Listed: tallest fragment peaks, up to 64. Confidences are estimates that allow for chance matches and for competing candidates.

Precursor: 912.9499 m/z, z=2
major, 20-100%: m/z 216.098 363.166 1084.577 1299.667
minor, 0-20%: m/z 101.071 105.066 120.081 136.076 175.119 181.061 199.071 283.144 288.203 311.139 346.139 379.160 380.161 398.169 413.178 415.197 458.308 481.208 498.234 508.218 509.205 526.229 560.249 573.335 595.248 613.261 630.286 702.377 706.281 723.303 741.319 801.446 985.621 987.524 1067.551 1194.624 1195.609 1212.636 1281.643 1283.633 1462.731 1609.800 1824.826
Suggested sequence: SQFYSQPWVEDAVIR, almost certain, 99%
Mods: none | Precursor error: +0.5 ppm | Share of listed intensity explained: 91% | Bonds covered: 12 of 14 | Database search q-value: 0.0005 | Measured neutral mass: 1823.885 Da
Annotated peaks: 175.119 = y1, 288.203 = y2, 458.308 = y4, 573.335 = y5, 702.377 = y6, 801.446 = y7, 987.524 = y8, 1084.577 = y9, 1212.636 = y10, 1299.667 = y11, 1462.731 = y12, 1609.800 = y13, 216.098 = b2, 363.166 = b3, 526.229 = b4, 613.261 = b5, 741.319 = b6, 1067.551 = y9-17, 1194.624 = y10-18, 1195.609 = y10-17, 199.071 = b2-17, 346.139 = b3-17, 508.218 = b4-18, 509.205 = b4-17, 595.248 = b5-18, 723.303 = b6-18, 498.234 = a4, 283.144 = int FY-28, 311.139 = int FY, 379.160 = int YSQ, 380.161 = int FYS-18, 398.169 = int FYS, 415.197 = int WVE, 101.071 = imm. Q, 120.081 = imm. F, 136.076 = imm. Y

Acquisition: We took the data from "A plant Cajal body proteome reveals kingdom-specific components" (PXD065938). Biological source: Nicotiana benthamiana. Sample conditions: material: leaf nuclear fractions and isolated Cajal bodies; extract: fluorescence-activated sorted nuclei and particles, crosslink reversed; method: label-free, Orbitrap Exploris 480, top20 HCD; pooled peak list. The digest was prepared with trypsin. The peak lists were processed by MaxQuant, which moves fragments of known charge to their 1+ m/z.